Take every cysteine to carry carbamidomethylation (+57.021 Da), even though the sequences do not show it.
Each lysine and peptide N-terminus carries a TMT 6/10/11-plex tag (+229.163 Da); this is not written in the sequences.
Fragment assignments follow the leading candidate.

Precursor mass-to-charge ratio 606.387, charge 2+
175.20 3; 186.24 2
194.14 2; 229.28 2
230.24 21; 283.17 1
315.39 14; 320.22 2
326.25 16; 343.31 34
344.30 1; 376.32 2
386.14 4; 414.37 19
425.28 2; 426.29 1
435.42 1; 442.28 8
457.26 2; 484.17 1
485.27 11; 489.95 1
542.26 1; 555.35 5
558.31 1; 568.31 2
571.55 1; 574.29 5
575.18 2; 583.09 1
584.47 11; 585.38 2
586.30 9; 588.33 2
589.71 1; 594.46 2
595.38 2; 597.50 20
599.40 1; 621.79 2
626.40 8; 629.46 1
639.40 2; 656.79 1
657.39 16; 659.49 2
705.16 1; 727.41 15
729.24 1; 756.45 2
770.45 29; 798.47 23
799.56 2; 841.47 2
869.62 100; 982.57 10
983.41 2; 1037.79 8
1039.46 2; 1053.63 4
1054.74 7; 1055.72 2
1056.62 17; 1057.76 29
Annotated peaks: 175.20 -> y1 +R; 442.28 -> y4 +VPA; 555.35 -> y5 +I; 626.40 -> y6 +A; 727.41 -> y7 +T; 798.47 -> y8 +A; 869.62 -> y9 +A; 414.37 -> b2 +LA; 485.27 -> b3 +A; 586.30 -> b4 +T; 657.39 -> b5 +A; 770.45 -> b6 +I; 1037.79 -> b9 +VPA; 326.25 -> y3-NH3; 639.40 -> b5-H2O; 315.39 -> a1; 386.14 -> a2; 457.26 -> a3; 343.31 -> b1 or y3; 597.50 -> prec-H2O(2+); 799.56 -> y8 isotope
Likeliest peptide: LAATAIVPAR [99%]
Mods: only the fixed ones
Elemental formula: C52[13C]4H99N14[15N]O14
Theoretical neutral mass: 1210.7600 Da
Bond coverage: 7 of 9
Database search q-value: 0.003
Precursor neutral mass: 1210.759 Da
Stretches of unproven order: V7-A9

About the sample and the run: Derived from Paratrimastix pyriformis. Recorded for this sample: material: cells; tmt channels: differential centrifugation subcellular fractions (LOPIT). Enzyme: trypsin. Fragmentation by CID; spectra measured on Orbitrap Fusion. Low-resolution MS/MS; allow 0.5 m/z on fragment masses.